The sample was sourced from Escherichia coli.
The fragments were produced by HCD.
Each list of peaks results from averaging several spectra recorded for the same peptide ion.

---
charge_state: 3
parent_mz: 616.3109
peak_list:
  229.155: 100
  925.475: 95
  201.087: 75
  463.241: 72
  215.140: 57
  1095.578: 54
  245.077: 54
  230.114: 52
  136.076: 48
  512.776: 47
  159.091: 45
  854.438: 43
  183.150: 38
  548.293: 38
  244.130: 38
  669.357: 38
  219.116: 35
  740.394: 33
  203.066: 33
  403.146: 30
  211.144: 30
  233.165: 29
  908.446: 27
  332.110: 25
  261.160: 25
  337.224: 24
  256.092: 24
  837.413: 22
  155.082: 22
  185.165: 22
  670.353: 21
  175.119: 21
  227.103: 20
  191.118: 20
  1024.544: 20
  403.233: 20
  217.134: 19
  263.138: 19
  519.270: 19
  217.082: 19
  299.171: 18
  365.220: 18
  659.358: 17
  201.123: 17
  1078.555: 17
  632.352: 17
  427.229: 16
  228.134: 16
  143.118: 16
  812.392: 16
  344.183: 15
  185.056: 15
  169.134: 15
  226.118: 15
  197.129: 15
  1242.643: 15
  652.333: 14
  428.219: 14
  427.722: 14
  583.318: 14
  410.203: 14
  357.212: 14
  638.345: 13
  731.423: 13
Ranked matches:
1. LGGAQEIANAVAFLASDEA (prob. 0.99)
PTMs: none | Cleavages seen: 10 of 18
Identified fragments: {"925.475": "b10", "201.087": "y2-H2O", "1095.578": "b12", "854.438": "b9", "669.357": "b7", "740.394": "b8", "403.146": "y4-H2O", "908.446": "b10-NH3", "332.110": "int(SDE)", "837.413": "b9-NH3", "670.353": "b7 M+1", "1024.544": "b11", "403.233": "int(AFLA)", "299.171": "b4", "1078.555": "b12-NH3", "427.229": "b5", "228.134": "b3", "143.118": "a2", "1242.643": "b13", "652.333": "b7-NH3", "428.219": "int(EIAN)", "410.203": "b5-NH3"}